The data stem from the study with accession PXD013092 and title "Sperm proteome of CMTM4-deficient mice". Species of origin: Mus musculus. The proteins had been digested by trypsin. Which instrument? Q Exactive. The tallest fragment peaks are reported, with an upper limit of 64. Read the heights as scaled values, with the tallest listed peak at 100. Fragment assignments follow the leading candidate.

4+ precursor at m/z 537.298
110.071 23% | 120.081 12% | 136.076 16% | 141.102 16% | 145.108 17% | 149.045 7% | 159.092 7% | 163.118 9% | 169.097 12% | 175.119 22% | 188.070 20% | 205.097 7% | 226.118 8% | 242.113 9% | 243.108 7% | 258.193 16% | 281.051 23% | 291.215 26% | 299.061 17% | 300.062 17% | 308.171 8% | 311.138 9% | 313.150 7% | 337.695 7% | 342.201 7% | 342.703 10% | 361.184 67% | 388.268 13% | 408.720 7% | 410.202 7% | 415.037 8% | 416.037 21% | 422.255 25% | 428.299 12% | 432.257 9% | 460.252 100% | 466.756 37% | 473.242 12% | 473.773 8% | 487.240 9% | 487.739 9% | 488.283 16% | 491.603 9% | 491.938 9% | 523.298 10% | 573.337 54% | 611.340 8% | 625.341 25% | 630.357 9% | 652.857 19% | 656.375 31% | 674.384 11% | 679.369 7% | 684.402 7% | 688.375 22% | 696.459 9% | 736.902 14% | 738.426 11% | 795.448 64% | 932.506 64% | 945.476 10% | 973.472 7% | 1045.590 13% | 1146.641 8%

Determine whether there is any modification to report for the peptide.
Yes. Reportable: an iTRAQ 4-plex tag on the N-terminus.

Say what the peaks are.
175.119  y1
488.283  y4
625.341  y5
738.426  y6
795.448  y7
932.506  y8
466.756  y8^2
1045.590  y9
523.298  y9^2
1146.641  y10
652.857  y12^2
688.375  y13^2
736.902  y14^2
491.603  y14^3
361.184  b2
460.252  b3
573.337  b4
674.384  b5
679.369  y13-18^2
656.375  b5-18
432.257  a3
141.102  internal-PA-28
169.097  internal-PA
226.118  internal-PAG
308.171  internal-IHG
110.071  imm. H
145.108  cleaved tag
491.938  y14^3 isotope

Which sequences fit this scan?
(itraq4)-TDVLTPAGTTIHGLHALER
Reliability: very high

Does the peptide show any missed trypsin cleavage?
Missed sites: 0.

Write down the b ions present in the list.
b2, b3, b4 and b5.

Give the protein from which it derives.
Pyrroline-5-carboxylate reductase 3 (Pycr3, Q9DCC4), residues 232 to 250.